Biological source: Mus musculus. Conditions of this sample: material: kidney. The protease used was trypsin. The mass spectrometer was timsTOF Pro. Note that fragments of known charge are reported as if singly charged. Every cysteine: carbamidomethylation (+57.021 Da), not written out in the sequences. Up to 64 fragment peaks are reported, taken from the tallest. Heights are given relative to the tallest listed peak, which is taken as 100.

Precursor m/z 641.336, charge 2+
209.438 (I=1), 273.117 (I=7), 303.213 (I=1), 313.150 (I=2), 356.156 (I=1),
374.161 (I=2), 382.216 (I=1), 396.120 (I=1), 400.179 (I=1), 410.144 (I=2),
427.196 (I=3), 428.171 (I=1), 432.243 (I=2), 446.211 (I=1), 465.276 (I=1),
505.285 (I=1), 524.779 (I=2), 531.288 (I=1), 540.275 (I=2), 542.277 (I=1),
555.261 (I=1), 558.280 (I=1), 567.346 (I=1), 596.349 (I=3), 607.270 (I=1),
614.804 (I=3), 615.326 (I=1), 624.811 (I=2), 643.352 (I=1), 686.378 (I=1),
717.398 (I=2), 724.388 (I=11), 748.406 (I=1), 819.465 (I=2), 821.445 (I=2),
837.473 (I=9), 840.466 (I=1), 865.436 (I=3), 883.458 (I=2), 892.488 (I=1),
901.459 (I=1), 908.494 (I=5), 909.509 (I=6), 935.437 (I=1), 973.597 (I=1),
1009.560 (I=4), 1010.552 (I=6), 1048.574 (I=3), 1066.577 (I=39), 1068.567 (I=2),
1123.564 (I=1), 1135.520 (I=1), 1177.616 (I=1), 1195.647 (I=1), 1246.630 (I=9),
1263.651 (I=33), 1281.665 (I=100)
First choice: SQGTALEK[hydroxyisobutyryl]YAK, 0.85
Elemental formula: C56H92N14O20
Matched intensity: 66%
Bond coverage: 6 of 10
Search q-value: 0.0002
Protein match: Malate dehydrogenase, cytoplasmic (Mdh1, P14152)
Residues: 111-121
Species: Mus musculus
Measured neutral mass: 1280.657 Da
Stretches of unproven order: S1-Q2, E7-K8, Y9-K11
Identified fragments:
| m/z | ion |
|---|---|
| 724.388 | y5 |
| 837.473 | y6 +L |
| 908.494 | y7 +A |
| 1009.560 | y8 +T |
| 505.285 | y8++ |
| 1066.577 | y9 +G |
| 273.117 | b3 +SQG |
| 374.161 | b4 +T |
| 558.280 | b6 +AL |
| 901.459 | b8 +EK[hydroxyisobutyryl] |
| 819.465 | y6-H2O |
| 1048.574 | y9-H2O |
| 524.779 | y9-H2O++ |
| 1177.616 | y10-NH3 |
| 356.156 | b4-H2O |
| 427.196 | b5-H2O |
| 428.171 | b5-NH3 |
| 540.275 | b6-H2O |
| 883.458 | b8-H2O |
| 1281.665 | precursor |